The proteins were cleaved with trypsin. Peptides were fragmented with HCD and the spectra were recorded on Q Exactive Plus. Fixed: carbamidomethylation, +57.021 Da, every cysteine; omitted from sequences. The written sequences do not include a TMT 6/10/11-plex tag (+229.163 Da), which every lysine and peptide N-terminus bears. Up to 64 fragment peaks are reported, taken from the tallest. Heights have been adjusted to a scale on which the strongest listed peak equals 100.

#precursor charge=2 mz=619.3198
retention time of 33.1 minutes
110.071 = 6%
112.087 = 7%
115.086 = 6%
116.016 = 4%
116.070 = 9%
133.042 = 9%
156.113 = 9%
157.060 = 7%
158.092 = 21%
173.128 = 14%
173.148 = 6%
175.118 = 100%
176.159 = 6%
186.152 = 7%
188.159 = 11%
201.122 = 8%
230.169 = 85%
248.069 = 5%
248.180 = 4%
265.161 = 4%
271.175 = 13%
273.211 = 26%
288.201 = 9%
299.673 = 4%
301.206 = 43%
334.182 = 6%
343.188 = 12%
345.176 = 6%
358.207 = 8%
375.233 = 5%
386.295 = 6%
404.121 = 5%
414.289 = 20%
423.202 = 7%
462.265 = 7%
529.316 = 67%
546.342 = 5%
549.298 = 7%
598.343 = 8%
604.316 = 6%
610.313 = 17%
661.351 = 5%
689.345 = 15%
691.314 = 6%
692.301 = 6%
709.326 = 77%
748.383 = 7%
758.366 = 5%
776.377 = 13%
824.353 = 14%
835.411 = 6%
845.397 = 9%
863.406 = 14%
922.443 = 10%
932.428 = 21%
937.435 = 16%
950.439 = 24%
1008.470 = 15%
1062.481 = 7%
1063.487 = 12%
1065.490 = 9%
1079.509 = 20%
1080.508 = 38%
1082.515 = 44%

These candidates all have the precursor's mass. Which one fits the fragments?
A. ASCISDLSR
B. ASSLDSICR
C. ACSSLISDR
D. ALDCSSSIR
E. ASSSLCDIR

The answer is ALDCSSSIR, option D. Series b and y, matched ions: 7 for A, 3 for B, 4 for C, 15 for D and 6 for E.

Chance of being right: 99%
Peak identities:
112.09 → imm(R-NH3)
133.04 → imm(C(cam))
158.09 → y1-NH3
173.13 → int(SI-CO)
175.12 → y1
201.12 → int(SI)
230.17 → tag ion
248.07 → int(CS)
271.18 → y2-NH3
273.21 → a1
288.20 → y2
301.21 → b1
358.21 → y3-NH3
375.23 → y3
386.30 → a2
414.29 → b2
462.27 → y4
529.32 → b3
549.30 → y5
610.31 → precursor-H2O++
661.35 → a4
689.35 → b4
691.31 → y6-H2O
692.30 → y6-NH3
709.33 → y6
748.38 → a5
758.37 → b5-H2O
776.38 → b5
824.35 → y7
835.41 → a6
845.40 → b6-H2O
863.41 → b6
922.44 → a7
932.43 → b7-H2O
937.44 → y8
950.44 → b7